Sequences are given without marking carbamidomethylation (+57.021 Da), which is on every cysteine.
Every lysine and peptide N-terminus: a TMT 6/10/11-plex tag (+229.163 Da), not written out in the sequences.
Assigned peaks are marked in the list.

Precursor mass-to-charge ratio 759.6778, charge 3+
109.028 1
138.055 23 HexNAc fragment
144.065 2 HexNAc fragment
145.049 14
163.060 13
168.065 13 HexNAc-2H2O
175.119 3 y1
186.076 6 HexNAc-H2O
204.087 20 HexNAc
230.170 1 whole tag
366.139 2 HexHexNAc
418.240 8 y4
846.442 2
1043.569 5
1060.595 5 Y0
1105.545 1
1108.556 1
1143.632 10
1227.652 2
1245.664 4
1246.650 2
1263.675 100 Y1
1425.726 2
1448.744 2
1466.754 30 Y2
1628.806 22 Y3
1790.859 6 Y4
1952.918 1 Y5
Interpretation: AIN(HexNAc2Hex5)DTAAR
Match probability: 0.90
Modifications: an N-glycan of composition HexNAc2Hex5 on N3
Molecular formula: C87[13C]4H154N15[15N]O50
Theoretical neutral mass: 2276.0104 Da
Backbone bonds with an ion: 2 of 7
From protein: Desmocollin-2 (DSC2, Q02487)
Location: 627-634
Taxon: Homo sapiens
Measured neutral mass: 2276.012 Da

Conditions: The sample under study is from Homo sapiens. Sample details: material: esophageal biopsy; multiplexed: Barrett's esophagus, paired adjacent normal and non-Barrett's control biopsies. The protease used was trypsin. Source instrument: Q Exactive HF-X. Processing: isotope clusters collapsed and converted to charge 1; other peaks left as measured.